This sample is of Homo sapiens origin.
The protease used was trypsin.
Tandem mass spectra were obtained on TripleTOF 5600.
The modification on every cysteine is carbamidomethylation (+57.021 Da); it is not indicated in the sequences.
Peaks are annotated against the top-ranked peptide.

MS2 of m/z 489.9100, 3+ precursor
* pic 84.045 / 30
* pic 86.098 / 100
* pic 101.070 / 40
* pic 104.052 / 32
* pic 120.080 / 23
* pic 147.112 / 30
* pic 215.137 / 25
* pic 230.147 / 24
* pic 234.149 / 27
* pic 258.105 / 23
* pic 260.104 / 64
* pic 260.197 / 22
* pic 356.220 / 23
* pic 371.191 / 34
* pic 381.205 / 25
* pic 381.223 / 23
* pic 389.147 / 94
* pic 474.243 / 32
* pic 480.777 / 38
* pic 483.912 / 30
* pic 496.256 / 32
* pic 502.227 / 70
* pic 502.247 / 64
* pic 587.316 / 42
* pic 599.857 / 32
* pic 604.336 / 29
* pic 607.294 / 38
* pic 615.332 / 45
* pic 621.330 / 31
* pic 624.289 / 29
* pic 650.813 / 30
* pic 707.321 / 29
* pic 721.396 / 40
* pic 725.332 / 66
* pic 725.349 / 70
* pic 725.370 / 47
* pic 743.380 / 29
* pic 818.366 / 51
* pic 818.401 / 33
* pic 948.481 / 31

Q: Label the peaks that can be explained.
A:
147.112,y1 +K
234.149,y2 +S
624.289,y5 +QDF
725.349,y6 +T
260.104,b2 +MQ
389.147,b3 +E
502.227,b4 +L
743.380,b6 +LQ
948.481,y8-H2O
725.370,b6-H2O
483.912,precursor-H2O+++
258.105,int QE
371.191,int QEL
84.045,imm(E-H2O)
86.098,imm(L/I)
101.070,imm(Q)
104.052,imm(M)
120.080,imm(F)

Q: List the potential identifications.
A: MQELLQTQDFSK
Confidence in the match: 99%
Close rivals: nothing close

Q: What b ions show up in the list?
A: b2, b3, b4 and b6.